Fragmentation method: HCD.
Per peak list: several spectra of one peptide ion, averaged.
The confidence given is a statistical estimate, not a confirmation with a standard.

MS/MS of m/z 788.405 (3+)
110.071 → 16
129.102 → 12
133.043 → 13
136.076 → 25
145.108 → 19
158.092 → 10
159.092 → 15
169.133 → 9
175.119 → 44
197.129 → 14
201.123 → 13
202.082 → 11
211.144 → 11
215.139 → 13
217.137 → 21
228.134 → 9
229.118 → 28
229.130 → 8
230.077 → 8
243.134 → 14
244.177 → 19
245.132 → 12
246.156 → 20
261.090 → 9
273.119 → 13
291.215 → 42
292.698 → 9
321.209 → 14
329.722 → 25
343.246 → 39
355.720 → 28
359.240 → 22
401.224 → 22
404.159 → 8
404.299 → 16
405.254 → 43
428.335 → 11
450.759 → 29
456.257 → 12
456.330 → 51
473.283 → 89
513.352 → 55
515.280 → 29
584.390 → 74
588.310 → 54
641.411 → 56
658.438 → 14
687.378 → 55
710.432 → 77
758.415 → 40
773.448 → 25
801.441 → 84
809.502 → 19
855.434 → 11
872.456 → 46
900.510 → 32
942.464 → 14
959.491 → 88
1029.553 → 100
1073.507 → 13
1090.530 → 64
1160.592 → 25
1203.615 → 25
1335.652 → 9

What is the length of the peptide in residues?
Number of residues: 21.

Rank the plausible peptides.
(+144.10)-VVLGAGC(+57.02)VEMLMSNAVDNLAR
Confidence: 99%
Alternatives: -

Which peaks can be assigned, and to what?
175.119 → y1+
246.156 → y2+
359.240 → y3+
473.283 → y4+
588.310 → y5+
687.378 → y6+
758.415 → y7+
872.456 → y8+
959.491 → y9+
1090.530 → y10+
1203.615 → y11+
244.177 → b1+
343.246 → b2+
456.330 → b3+
513.352 → b4+
584.390 → b5+
641.411 → b6+
801.441 → b7+
900.510 → b8+
1029.553 → b9+
1160.592 → b10+
158.092 → y1-NH3+
229.130 → y2-NH3+
456.257 → y4-NH3+
855.434 → y8-NH3+
942.464 → y9-NH3+
1073.507 → y10-NH3+
428.335 → a3+
773.448 → a7+
201.123 → internal VE-CO
202.082 → internal SN
217.137 → internal ML-CO
228.134 → internal NL
229.118 → internal VE
230.077 → internal DN
245.132 → internal ML
261.090 → internal EM
273.119 → internal SNA
404.159 → internal MSNA
133.043 → imm. C(cam)
145.108 → cleaved tag

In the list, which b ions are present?
b1, b2, b3, b4, b5, b6, b7, b8, b9 and b10.

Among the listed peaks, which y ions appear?
y1, y2, y3, y4, y5, y6, y7, y8, y9, y10 and y11.